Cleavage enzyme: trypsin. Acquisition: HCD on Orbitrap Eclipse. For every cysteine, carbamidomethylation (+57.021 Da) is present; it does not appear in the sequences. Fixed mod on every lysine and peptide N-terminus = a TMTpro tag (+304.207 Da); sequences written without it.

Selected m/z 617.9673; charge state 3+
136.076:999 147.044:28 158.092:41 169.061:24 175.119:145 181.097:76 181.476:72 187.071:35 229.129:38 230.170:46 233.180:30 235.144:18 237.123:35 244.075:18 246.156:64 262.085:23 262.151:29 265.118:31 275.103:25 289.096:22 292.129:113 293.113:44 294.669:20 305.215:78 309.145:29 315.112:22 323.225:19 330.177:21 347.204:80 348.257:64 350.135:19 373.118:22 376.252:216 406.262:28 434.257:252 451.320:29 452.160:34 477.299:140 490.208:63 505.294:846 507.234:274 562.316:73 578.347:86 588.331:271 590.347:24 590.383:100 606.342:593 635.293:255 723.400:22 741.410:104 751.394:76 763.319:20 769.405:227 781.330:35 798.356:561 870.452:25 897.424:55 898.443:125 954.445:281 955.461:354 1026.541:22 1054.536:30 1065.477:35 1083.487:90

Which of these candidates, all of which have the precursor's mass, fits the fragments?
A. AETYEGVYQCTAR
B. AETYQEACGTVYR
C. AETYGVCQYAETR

Option A, AETYEGVYQCTAR. In terms of matched b and y ions, the counts are 16 for A, 6 for B and 6 for C.

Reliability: 99%
Marked peaks: 136.076 Y immonium; 505.294 b2; 606.342 b3; 798.356 y6; 955.461 b6; 954.445 y8; 507.234 y4; 588.331 b3-H2O; 635.293 y5; 769.405 b4; 376.252 b1; 175.119 y1; 477.299 a2; 898.443 b5; 292.129 int. YQ; 741.410 a4; 1083.487 y9; 578.347 a3; 347.204 y3; 305.215 cleaved tag; 751.394 b4-H2O; 348.257 a1; 246.156 y2; 490.208 y4-NH3; 897.424 y7; 293.113 int. YE; 158.092 y1-NH3; 229.129 y2-NH3; 1065.477 y9-H2O; 187.071 int. EG; 237.123 int. TY-CO; 781.330 y6-NH3; 452.160 int. YQC; 265.118 int. TY; 1054.536 b7; 309.145 y5-H2O^2; 870.452 a5; 275.103 int. YE-H2O; 169.061 int. EG-H2O; 262.085 int. CT; 1026.541 a7; 289.096 int. QC; 330.177 y3-NH3; 350.135 int. YEG; 244.075 int. CT-H2O